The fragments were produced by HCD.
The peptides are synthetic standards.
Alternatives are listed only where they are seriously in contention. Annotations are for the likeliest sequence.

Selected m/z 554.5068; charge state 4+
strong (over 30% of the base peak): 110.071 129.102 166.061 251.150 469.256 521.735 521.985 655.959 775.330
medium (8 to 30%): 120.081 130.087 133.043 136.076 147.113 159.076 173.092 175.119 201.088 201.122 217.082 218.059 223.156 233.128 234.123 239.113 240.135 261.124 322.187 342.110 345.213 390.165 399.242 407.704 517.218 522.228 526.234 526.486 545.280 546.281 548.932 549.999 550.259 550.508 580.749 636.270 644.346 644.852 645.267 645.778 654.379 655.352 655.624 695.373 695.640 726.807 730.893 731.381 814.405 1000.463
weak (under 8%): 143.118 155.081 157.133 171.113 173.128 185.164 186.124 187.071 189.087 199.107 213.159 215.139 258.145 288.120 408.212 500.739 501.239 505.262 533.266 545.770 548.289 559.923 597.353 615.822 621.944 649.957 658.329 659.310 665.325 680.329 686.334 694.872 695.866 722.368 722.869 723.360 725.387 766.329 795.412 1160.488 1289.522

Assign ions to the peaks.
175.119 [y1 +R]; 322.187 [y2 +F]; 469.256 [y3 +F]; 597.353 [y4 +K]; 654.379 [y5 +G]; 814.405 [y6 +C[Carbamidomethyl]]; 407.704 [y6^2]; 1000.463 [y8 +GE]; 500.739 [y8^2]; 1160.488 [y9 +C[Carbamidomethyl]]; 580.749 [y9^2]; 1289.522 [y10 +E]; 645.267 [y10^2]; 726.807 [y11^2 +Y]; 775.330 [y12^2 +P]; 517.218 [y12^3]; 559.923 [y13^3 +K]; 621.944 [y15^3 +GE]; 655.624 [y16^3 +T]; 526.234 [y17^4 +H]; 251.150 [b2 +IH]; 636.270 [y10-H2O^2]; 766.329 [y12-H2O^2]; 223.156 [a2]; 549.999 [prec-H2O^4]; 550.259 [prec-NH3^4]; 288.120 [int TGE]; 390.165 [int PYE]; 110.071 [Imm-H]; 120.081 [Imm-F]; 133.043 [Imm-C(cam)]; 136.076 [Imm-Y]; 501.239 [y8^2 iso1]; 526.486 [y17^4 iso1]; 550.508 [prec-NH3^4 iso1]; 655.959 [y16^3 iso1]

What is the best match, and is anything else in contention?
{"IHTGEKPYEC[Carbamidomethyl]GEC[Carbamidomethyl]GKFFR": "high, 99%"}